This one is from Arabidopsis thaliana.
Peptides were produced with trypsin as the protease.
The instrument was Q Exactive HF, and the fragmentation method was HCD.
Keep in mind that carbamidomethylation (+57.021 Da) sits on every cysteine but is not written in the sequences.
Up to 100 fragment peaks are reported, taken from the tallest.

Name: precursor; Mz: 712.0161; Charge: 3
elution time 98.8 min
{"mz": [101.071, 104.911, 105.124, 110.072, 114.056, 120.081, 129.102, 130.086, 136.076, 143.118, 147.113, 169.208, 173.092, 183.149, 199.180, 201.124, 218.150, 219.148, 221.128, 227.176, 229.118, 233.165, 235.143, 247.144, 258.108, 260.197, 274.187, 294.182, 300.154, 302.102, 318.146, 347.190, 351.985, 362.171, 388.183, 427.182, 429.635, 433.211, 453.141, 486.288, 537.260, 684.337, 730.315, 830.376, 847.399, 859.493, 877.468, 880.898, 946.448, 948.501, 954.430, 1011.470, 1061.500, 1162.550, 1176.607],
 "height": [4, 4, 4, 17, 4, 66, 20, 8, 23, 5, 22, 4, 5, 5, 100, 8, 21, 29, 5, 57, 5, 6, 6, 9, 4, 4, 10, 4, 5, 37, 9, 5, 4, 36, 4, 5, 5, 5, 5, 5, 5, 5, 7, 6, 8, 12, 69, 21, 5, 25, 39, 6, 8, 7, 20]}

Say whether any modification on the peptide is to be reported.
Yes. What should be reported: oxidation to kynurenine on W14.

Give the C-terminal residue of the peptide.
Lysine (K).

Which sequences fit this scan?
- ILFTSLCHTDVYFW[Trp->Kynurenin]EAK [high]

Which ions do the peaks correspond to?
147.113: y1 | 218.150: y2 | 347.190: y3 | 537.260: y4 | 684.337: y5 | 847.399: y6 | 1061.500: y8 | 1162.550: y9 | 730.315: y11^2 | 830.376: y13^2 | 880.898: y14^2 | 954.430: y15^2 | 227.176: b2 | 129.102: y1-H2O | 130.086: y1-NH3 | 201.124: y2-NH3 | 199.180: a2 | 110.072: imm. H | 120.081: imm. F | 136.076: imm. Y

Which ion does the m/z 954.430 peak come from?
The peak at m/z 954.430 is y15^2: the last 15 residues (FTSLCHTDVYFWEAK), charge 2+.

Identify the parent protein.
Alcohol dehydrogenase class-P (ADH1, P06525), residues 41 to 57; it is shared, with other genes numbering 3.

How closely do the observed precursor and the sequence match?
The expected m/z is 712.0153, making the error +1.1 ppm.

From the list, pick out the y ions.
y1, y2, y3, y4, y5, y6, y8, y9, y11, y13, y14 and y15.